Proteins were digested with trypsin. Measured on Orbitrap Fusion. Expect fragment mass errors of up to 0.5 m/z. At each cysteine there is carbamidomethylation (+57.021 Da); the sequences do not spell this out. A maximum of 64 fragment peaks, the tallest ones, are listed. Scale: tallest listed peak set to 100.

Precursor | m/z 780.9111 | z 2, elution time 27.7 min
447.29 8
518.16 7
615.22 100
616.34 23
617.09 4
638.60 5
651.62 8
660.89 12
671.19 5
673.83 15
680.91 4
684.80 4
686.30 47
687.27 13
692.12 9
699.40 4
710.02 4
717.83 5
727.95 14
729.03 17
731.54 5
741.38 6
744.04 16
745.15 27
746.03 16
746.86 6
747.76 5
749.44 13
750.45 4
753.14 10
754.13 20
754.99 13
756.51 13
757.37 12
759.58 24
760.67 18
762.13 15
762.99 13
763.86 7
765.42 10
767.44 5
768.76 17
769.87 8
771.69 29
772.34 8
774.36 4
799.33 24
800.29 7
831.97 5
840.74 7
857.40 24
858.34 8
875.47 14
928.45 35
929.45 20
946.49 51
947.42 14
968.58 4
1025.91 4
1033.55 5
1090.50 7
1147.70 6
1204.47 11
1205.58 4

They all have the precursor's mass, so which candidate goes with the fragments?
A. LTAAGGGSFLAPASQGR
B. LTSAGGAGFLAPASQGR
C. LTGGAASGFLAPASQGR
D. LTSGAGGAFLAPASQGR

It is A, LTAAGGGSFLAPASQGR. b and y ions that find a matching peak: 14 for A, 9 for B, 11 for C and 9 for D.

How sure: 99%
Peaks accounted for: {"y4": 447.29, "y5": 518.16, "y6 or b8": 615.22, "y15++": 673.83, "y7": 686.30, "y7 M+1": 687.27, "prec-H2O++": 771.69, "y8": 799.33, "y8 M+1": 800.29, "b10-H2O": 857.40, "b10-H2O M+1": 858.34, "b10": 875.47, "b11-H2O": 928.45, "y9": 946.49, "y9 M+1": 947.42, "y10": 1033.55, "y11": 1090.50, "y13": 1204.47, "y13 M+1": 1205.58}